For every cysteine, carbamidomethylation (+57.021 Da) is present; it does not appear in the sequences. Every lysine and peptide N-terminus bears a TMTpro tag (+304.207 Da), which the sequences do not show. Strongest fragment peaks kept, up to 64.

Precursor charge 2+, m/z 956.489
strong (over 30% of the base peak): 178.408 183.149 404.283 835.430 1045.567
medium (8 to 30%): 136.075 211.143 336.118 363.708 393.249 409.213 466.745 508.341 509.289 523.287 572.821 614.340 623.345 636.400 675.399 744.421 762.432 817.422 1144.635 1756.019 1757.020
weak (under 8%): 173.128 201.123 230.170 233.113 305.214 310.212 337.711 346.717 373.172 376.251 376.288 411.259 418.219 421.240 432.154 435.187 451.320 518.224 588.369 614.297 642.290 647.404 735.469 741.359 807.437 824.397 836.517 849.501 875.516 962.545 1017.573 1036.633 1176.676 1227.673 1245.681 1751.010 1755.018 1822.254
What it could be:
1. VPSSCPIVTVDGYVD, 0.99
Mods: only the fixed ones
Calculated mass: 1910.9620 Da
Explained intensity: 44%
Bond coverage: 8 of 14
Source protein: Mothers against decapentaplegic homolog 4 (SMAD4, Q13485)
Taxon: Homo sapiens
Observed mass: 1910.963 Da
Specificity: one end was not made by the enzyme
Order not shown by the fragments: P2-S3, P6-I7, V10-Y13, V14-D15
Interpreted peaks: y2 at 233.113, b1 at 404.283, b3 at 588.369, b4 at 675.399, b5 at 835.430, b7 at 1045.567, b8 at 1144.635, b9 at 1245.681, y4-H2O at 435.187, b5-H2O at 817.422, b9-H2O at 1227.673, a1 at 376.288, a4 at 647.404, a5 at 807.437, a7 at 1017.573, int PIV at 310.212, int DGY at 336.118, int TVDG at 373.172, int PIVT at 411.259, int PSSC at 432.154, int PSSCPI at 642.290, Y immonium at 136.075, cleaved tag at 305.214

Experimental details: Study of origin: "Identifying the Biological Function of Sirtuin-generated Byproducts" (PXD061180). Source organism: Homo sapiens. Sample conditions: strain: HCT116; material: cell lysate; extract: soluble fraction after 48-58 °C heat gradient; multiplexed treatments: water control, O-acetyl-ADP-ribose, ADP-ribose, nicotinamide, NAD, AMP (1 mM each). The digest was prepared with trypsin. MS instrument: Orbitrap Fusion Lumos | fragmentation: HCD.